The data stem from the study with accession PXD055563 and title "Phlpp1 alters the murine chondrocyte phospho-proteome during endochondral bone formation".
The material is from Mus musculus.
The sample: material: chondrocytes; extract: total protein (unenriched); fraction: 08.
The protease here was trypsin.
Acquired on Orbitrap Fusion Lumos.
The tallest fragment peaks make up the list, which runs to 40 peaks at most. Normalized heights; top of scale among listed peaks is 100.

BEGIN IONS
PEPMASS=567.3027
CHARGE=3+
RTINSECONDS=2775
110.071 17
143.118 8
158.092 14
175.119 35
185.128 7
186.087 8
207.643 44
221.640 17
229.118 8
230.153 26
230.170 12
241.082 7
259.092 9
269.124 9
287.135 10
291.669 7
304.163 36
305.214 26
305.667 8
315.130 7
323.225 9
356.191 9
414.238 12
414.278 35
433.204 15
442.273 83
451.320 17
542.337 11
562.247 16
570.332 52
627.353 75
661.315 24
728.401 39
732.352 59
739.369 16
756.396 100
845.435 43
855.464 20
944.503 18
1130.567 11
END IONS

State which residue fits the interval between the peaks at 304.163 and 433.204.
A gap of 129.041 fits glutamate (E), residue mass 129.043.

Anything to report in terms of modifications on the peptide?
Yes. The peptide carries the following: a TMTpro tag on the N-terminus.

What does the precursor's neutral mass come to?
Mass (neutral) 1698.886 Da, computed as (m/z − 1.00728) × 3.

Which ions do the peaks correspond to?
y1+ +R 175.119; y2+ +E 304.163; y3+ +E 433.204; y4+ +E 562.247; y5+ +V 661.315; y6+ +A 732.352; y7+ +L 845.435; y8+ +V 944.503; y10+ +GE 1130.567; b1+ +[TMTpro]-H 442.273; b1++ 221.640; b2+ +Q 570.332; b3+ +G 627.353; b4+ +E 756.396; b5+ +V 855.464; y1-NH3+ 158.092; y2-NH3+ 287.135; b3-NH3++ 305.667; b4-NH3+ 739.369; a1+ 414.278; a2+ 542.337; a4+ 728.401; int LA 185.128; int QG 186.087; int EV 229.118; int EE-H2O 241.082; int EE 259.092; int QGE 315.130; H immonium 110.071; cleaved tag 305.214

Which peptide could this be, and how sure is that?
[TMTpro]-HQGEVLAVEEER
Certainty: 0.99

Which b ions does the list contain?
b1, b2, b3, b4 and b5.

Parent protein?
Pleckstrin homology-like domain family B member 1 (Phldb1, Q6PDH0), residues 714 to 725.

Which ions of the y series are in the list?
y1, y2, y3, y4, y5, y6, y7, y8 and y10.

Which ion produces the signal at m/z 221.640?
m/z 221.640 is assigned as b1++, that is, the first residue (H), charge 2+.